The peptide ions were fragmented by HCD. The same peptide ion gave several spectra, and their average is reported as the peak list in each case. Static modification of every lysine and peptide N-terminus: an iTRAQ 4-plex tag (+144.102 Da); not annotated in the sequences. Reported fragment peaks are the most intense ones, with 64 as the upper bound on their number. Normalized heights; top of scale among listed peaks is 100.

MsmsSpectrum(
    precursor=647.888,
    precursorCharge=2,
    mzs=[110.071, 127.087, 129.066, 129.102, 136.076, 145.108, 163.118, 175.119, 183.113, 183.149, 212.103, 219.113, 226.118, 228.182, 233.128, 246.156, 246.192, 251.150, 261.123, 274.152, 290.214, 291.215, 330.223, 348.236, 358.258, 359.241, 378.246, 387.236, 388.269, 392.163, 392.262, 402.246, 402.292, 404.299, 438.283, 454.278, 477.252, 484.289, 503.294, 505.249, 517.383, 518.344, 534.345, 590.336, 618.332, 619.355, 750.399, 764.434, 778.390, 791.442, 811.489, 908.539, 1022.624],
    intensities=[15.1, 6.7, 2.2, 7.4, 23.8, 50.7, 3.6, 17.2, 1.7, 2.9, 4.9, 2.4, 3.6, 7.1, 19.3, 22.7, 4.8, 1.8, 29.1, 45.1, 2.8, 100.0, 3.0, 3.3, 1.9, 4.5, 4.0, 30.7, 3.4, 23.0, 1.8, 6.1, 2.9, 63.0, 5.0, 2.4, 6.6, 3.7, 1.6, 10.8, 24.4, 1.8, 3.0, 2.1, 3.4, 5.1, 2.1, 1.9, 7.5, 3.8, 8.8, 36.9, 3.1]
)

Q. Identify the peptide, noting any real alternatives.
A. ELPYMIIK
Probability: 0.99
Runners-up: n/a

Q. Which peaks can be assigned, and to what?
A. y1 at 291.215; y2 at 404.299; y3 at 517.383; y5 at 811.489; y6 at 908.539; b1 at 274.152; b2 at 387.236; b3 at 484.289; b5 at 778.390; a1 at 246.156; a2 at 359.241; a5 at 750.399; PY-28 internal at 233.128; PY internal at 261.123; PYM internal at 392.163; LPYM internal at 505.249; PYMII internal at 618.332; immonium Y at 136.076; cleaved tag at 145.108

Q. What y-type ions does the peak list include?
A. y1, y2, y3, y5 and y6.